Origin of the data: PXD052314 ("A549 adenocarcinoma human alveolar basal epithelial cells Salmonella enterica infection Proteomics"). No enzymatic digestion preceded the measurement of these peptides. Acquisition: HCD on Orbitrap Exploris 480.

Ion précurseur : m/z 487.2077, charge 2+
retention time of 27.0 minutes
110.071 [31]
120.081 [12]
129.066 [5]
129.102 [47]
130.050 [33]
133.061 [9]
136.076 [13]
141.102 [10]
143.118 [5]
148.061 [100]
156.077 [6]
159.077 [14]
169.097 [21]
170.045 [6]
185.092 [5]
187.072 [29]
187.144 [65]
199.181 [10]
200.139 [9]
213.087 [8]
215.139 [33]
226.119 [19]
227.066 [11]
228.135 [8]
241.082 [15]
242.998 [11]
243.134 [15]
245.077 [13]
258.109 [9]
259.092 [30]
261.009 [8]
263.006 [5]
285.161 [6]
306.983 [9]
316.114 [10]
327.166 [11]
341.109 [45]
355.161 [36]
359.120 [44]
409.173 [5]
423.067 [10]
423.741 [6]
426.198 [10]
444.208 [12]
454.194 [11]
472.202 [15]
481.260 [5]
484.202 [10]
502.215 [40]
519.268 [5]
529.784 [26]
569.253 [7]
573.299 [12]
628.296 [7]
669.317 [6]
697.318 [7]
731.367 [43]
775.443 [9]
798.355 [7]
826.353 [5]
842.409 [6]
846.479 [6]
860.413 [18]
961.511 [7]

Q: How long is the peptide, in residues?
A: It has 9 residues.

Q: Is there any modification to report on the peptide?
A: Negative.

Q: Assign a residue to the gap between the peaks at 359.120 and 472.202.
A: For a gap of 113.082, the match is leucine or isoleucine (L/I), with residue mass 113.084.

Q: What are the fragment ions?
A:
y1 +E	148.061
y5	502.215
b2 +ED	245.077
b3 +N	359.120
b4 +L	472.202
b5 +P	569.253
b7 +AG	697.318
b8 +E	826.353
y1-H2O	130.050
y2-H2O	259.092
y3-H2O	316.114
y5-H2O	484.202
b2-H2O	227.066
b3-H2O	341.109
b4-H2O	454.194
a4	444.208
a7	669.317
PAG internal	226.119
AGE internal	258.109
PAGE internal	355.161

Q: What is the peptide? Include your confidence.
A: EDNLPAGEE, very high

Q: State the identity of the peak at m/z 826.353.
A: Assignment for m/z 826.353: b8, i.e. the first 8 residues (EDNLPAGE), charge 1+.